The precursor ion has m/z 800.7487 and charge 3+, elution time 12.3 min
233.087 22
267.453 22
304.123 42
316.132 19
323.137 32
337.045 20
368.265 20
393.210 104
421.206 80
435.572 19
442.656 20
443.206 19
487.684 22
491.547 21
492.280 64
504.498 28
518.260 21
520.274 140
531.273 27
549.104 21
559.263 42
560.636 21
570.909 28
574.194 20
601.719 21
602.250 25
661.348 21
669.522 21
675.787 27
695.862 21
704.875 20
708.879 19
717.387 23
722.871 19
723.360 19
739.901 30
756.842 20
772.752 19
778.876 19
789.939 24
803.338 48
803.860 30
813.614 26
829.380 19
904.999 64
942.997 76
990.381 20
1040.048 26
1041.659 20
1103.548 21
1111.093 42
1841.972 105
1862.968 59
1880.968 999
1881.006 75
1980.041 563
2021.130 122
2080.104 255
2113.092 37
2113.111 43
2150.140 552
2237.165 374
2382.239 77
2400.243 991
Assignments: nothing assigned
Sequences that fit: no confident match

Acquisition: The protease here was trypsin. Recorded with CID fragmentation (instrument: timsTOF Pro).